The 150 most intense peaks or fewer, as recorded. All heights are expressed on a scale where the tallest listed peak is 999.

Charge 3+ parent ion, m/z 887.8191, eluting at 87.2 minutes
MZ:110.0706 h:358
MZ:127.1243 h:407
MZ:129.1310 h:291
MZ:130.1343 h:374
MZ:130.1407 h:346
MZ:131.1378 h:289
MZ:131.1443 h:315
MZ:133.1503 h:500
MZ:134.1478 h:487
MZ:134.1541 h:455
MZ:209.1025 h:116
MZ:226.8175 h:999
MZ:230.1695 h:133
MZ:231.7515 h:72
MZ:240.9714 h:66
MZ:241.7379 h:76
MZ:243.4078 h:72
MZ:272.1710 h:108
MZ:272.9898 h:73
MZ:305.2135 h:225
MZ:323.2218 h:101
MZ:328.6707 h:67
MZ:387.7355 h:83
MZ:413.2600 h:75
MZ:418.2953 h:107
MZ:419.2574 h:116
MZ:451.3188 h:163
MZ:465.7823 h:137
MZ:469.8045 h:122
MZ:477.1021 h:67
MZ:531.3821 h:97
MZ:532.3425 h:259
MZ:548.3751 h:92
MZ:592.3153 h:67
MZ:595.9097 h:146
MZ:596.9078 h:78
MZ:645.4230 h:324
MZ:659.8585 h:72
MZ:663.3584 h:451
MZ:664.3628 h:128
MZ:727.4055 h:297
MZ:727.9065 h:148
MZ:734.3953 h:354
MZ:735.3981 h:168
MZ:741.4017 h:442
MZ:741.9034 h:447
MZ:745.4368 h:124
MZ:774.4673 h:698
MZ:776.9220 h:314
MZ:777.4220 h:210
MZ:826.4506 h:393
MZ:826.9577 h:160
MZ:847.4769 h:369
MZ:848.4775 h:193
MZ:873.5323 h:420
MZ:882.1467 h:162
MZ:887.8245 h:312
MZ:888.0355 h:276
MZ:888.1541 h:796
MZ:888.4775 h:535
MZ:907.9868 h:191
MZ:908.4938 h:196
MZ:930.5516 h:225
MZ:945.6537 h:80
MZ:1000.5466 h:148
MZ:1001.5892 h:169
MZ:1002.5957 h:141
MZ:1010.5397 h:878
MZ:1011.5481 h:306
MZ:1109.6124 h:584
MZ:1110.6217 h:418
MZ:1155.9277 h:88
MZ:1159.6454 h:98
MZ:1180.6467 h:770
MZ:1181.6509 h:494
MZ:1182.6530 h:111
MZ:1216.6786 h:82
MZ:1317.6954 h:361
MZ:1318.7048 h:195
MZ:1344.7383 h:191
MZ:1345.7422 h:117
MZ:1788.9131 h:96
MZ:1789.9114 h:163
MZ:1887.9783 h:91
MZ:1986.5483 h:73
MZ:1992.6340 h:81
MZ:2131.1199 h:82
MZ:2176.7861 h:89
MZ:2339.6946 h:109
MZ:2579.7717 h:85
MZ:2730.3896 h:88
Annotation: y2+ = 272.1710, y5+ = 663.3584, y6+ = 734.3953, y7+ = 847.4769, y8+ = 1010.5397, y9+ = 1109.6124, y10+ = 1180.6467, y11+ = 1317.6954, y17+ = 1788.9131, y18+ = 1887.9783, b1+ = 419.2574, b2+ = 532.3425, b3+ = 645.4230, b4+ = 774.4673, b5+ = 873.5323, b6+ = 930.5516, b7+ = 1001.5892, b10+ = 1216.6786, b11+ = 1344.7383, b12++ = 741.4017, b13++ = 776.9220, b14++ = 826.4506, b15++ = 907.9868, p-NH3+++ = 882.1467, int. HA = 209.1025, H immonium = 110.0706, cleaved tag = 305.2135, reporter = 127.1243, reporter = 129.1310, reporter = 130.1343, reporter = 130.1407, reporter = 131.1378, reporter = 131.1443, reporter = 133.1503, reporter = 134.1478, reporter = 134.1541, y5+ isotope = 664.3628, y6+ isotope = 735.3981, b12++ isotope = 741.9034, b13++ isotope = 777.4220, b14++ isotope = 826.9577, y7+ isotope = 848.4775, b15++ isotope = 908.4938, b7+ isotope = 1002.5957, y8+ isotope = 1011.5481, y9+ isotope = 1110.6217, y10+ isotope = 1181.6509, y10+ 2nd isotope = 1182.6530, y11+ isotope = 1318.7048, b11+ isotope = 1345.7422, y17+ isotope = 1789.9114
Interpretation: [TMTpro]-NLLEVGAGTGQHAVYLAPFFPR (prob. 99%)
Modifications: a TMTpro tag on the N-terminus | Error: -1.7 ppm | Explained intensity: 71% | Bond coverage: 16 of 21 | From protein: Methylase (Bd3687, Q6MH69) | Protein positions: 30-51 | Protein's organism: Bdellovibrio bacteriovorus | Precursor neutral mass: 2660.435 Da

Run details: The sample was taken from Bdellovibrio bacteriovorus HD100. The sample: strain: HD100 and K-12 MG1655; material: cell pellet; genotype: wild type; medium: Ca/HEPES buffer. Digest: trypsin. Analysis was carried out on Orbitrap Fusion Lumos.